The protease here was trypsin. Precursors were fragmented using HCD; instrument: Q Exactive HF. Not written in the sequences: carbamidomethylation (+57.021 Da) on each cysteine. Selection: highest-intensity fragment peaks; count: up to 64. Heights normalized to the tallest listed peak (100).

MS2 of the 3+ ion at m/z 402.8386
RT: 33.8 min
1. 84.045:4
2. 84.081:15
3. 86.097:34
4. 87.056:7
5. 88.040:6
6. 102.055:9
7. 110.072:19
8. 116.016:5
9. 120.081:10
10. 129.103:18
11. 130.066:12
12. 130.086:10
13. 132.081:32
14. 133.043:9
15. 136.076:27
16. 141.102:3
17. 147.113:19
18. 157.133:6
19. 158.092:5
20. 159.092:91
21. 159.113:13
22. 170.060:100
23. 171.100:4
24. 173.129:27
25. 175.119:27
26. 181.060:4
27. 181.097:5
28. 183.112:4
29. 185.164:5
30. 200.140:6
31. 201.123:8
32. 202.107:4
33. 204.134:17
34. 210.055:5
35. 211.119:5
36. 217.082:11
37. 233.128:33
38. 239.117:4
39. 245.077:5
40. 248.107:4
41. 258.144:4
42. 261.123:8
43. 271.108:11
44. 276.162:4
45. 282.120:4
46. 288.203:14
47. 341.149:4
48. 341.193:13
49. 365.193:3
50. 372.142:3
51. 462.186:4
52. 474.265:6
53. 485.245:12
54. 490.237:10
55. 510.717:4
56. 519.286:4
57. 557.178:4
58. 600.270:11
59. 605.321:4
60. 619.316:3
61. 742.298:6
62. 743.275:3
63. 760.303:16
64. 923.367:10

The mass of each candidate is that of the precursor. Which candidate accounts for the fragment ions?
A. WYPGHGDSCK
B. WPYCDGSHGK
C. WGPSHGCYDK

WPYCDGSHGK, choice B. A count of matched b and y ions gives 3 for A, 10 for B and 2 for C.

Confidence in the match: almost certain, 99%
Annotation: y1 (147.113), y2 (204.134), y3 (341.193), y3^2+ (171.100), y5 (485.245), y6 (600.270), y7 (760.303), y8 (923.367), y8^2+ (462.186), y9^2+ (510.717), y1-18 (129.103), y1-17 (130.086), y7-18 (742.298), y7-17 (743.275), y7-17^2+ (372.142), internal GSH (282.120), imm. K-17 (84.081), imm. D (88.040), imm. H (110.072), imm. C(cam) (133.043), imm. Y (136.076), imm. W (159.092)